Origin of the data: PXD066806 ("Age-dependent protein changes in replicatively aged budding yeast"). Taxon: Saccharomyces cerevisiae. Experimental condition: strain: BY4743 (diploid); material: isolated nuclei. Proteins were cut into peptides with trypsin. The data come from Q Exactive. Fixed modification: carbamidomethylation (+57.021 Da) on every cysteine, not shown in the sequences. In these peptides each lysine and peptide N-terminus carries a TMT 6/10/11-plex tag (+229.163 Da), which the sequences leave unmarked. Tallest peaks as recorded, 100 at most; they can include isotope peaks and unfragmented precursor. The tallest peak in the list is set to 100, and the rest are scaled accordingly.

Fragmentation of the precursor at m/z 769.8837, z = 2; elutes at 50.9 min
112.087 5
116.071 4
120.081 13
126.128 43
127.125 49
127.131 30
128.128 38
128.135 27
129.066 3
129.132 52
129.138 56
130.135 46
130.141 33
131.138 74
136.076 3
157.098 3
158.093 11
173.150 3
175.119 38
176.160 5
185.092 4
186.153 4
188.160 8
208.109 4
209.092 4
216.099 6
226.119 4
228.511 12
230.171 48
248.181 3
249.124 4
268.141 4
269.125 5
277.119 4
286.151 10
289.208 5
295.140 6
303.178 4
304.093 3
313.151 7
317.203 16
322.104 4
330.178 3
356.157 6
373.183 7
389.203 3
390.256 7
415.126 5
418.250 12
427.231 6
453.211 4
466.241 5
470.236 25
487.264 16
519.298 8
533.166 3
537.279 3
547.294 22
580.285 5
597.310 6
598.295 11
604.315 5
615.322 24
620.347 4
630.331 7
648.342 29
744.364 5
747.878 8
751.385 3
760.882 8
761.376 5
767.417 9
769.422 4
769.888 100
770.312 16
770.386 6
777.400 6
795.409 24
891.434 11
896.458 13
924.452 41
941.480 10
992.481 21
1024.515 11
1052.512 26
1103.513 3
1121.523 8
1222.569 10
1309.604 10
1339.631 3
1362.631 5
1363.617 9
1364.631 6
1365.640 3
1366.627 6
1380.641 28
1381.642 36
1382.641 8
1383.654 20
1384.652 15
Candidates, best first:
- STETFEQPSQR: 0.99
Modified residues: only the fixed ones; Precursor mass error: -3.0 ppm; Explained intensity: 78%; Bond coverage: 9 of 10; Precursor neutral mass: 1537.753 Da
Explained peaks: 769.89 [precursor++] | 131.14 [reporter] | 129.14 [reporter] | 129.13 [reporter] | 127.13 [reporter] | 230.17 [tag ion] | 130.14 [reporter] | 126.13 [reporter] | 924.45 [b6] | 128.13 [reporter] | 175.12 [y1] | 130.14 [reporter] | 127.13 [reporter] | 648.34 [b4] | 128.14 [reporter] | 1052.51 [b7] | 470.24 [y4-NH3] | 795.41 [b5] | 615.32 [y5] | 547.29 [b3] | 992.48 [y8] | 487.26 [y4] | 317.20 [b1] | 120.08 [immonium F] | 896.46 [a6] | 418.25 [b2] | 891.43 [y7] | 1024.52 [a7] | 158.09 [y1-NH3] | 598.30 [y5-NH3] | 1222.57 [y10] | 286.15 [y2-NH3] | 767.42 [a5] | 519.30 [a3] | 1121.52 [y9] | 760.88 [precursor-H2O++] | 630.33 [b4-H2O] | 373.18 [y3-NH3] | 390.26 [a2] | 313.15 [int(QPS)] | 597.31 [y5-H2O] | 216.10 [int(SQ)] | 295.14 [int(QPS-H2O)] | 777.40 [b5-H2O] | 770.39 [precursor++ M+1] | 744.36 [y6] | 112.09 [immonium R-NH3] | 289.21 [a1] | 303.18 [y2] | 226.12 [int(QP)] | 185.09 [int(PS)] | 249.12 [int(TF)] | 620.35 [a4] | 277.12 [int(FE)] | 157.10 [int(PS-CO)] | 1103.51 [y9-H2O]